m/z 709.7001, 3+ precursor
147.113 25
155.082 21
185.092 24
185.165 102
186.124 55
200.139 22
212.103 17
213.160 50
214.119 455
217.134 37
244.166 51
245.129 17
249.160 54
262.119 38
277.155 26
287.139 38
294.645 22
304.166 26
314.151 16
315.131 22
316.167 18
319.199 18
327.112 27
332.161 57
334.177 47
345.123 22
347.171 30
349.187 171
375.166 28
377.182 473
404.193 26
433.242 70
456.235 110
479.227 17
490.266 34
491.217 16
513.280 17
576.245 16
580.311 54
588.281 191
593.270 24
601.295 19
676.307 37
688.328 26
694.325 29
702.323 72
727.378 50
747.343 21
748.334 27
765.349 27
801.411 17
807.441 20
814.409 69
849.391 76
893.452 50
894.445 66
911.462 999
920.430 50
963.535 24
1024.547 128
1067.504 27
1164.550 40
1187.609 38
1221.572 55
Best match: LVYGLFNVGPFAFNPSC[Carbamidomethyl]PK (0.99)
PTMs: carbamidomethylation on C17; Formula: C102H147N23O25S; Share of listed intensity explained: 20%; Bond coverage: 13 of 18
Marked peaks:
ion	m/z
y1 +K	147.113
y2 +P	244.166
y3 +C[Carbamidomethyl]	404.193
y5 +PS	588.281
y5^2	294.645
y6 +N	702.323
y7 +F	849.391
y8 +A	920.430
y9 +F	1067.504
y10 +P	1164.550
y11 +G	1221.572
b2 +LV	213.160
b4 +YG	433.242
b7 +LFN	807.441
b9 +VG	963.535
a2	185.165

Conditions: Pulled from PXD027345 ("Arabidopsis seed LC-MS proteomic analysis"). This sample is of Arabidopsis thaliana origin. Experimental condition: strain: Columbia-0; material: germinating seeds; genotype: wild type; extract: total protein, chloroform/methanol precipitation, tryptic digest. The sample was digested using trypsin. Peptides were fragmented with HCD and the spectra were recorded on Q Exactive HF.